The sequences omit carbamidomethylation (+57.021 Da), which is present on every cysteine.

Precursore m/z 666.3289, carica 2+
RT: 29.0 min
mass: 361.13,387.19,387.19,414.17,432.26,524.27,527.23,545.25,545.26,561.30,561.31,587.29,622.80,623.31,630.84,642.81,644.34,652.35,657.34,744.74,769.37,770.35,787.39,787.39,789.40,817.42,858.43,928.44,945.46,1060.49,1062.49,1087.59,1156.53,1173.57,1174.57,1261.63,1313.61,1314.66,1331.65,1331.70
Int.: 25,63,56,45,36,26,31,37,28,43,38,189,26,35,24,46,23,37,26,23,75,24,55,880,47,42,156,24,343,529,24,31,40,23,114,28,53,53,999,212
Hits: {"SAIDSAPEEKER": "99%"}
Elemental formula: C54H90N16O23 | Calculated mass: 1330.6365 Da | Error: +5.1 ppm | Cleavages seen: 8 of 11 | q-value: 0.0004 | From protein: Elongation factor Tu (tuf, A0A3M7TJ53) | Observed mass: 1330.643 Da | Cleavage: one end was not made by the enzyme | Order not fixed by the main ion series: P7-E8, K10-R12
Labelled peaks:
b4 387.19
y3 432.26
b6 545.25
y4 561.30
y10^2+ 587.29
y11^2+ 622.80
y6-18 769.37
y6-17 770.35
y6 787.39
y7 858.43
y8-17 928.44
y8 945.46
y9 1060.49
y10-17 1156.53
y10 1173.57

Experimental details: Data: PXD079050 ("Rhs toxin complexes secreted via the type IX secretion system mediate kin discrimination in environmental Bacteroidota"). Biological source: Chryseobacterium nematophagum. Sample conditions: material: culture supernatant (secreted proteins); time: overnight culture; extract: TCA precipitation. Digestion protease: trypsin. MS/MS acquired on timsTOF HT.